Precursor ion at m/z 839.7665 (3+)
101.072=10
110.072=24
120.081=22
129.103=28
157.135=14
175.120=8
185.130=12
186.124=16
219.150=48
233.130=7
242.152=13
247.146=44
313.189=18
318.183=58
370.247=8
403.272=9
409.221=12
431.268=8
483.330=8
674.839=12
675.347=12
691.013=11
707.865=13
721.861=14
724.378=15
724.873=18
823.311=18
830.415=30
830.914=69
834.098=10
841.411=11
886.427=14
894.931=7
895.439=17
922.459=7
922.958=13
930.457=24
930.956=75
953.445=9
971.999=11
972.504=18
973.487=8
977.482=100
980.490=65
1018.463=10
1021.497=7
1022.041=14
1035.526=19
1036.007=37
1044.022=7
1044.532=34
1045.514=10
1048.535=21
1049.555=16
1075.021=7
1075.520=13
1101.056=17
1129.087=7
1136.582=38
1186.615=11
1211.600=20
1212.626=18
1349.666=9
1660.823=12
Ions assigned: y1 = 175.120, y3 = 409.221, y9 = 1048.535, y10 = 1211.600, y11(2+) = 674.839, y12(2+) = 724.378, y14(2+) = 830.415, y15(2+) = 894.931, y16(2+) = 930.457, y18(2+) = 1044.022, b2 = 247.146, b3 = 318.183, b4 = 431.268, y15-17(2+) = 886.427, a2 = 219.150, a4 = 403.272, precursor-17(3+) = 834.098, internal ALQ = 313.189, imm Q = 101.072, imm H = 110.072, imm F = 120.081, y11(2+) isotope = 675.347, y12(2+) isotope = 724.873
Peptide call: FVALQVAEPDVHYAPVKEDAYR, 99%
Modifications: none | Calculated mass: 2516.2700 Da | Intensity explained: 35% | Bond coverage: 12 of 21 | Source protein: CBS domain protein (DEACI_1908, A0A8S0WND8) | Protein positions: 68-89 | Residues whose order the peaks leave open: F1-V2, Q5-V6, P9-D10, A14-D19, A20-Y21

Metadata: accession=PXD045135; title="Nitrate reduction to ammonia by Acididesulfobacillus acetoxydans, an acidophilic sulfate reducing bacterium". Sample species: Acididesulfobacillus acetoxydans. Protein cleavage by trypsin. Instrument: Orbitrap Exploris 480 (fragmentation by HCD).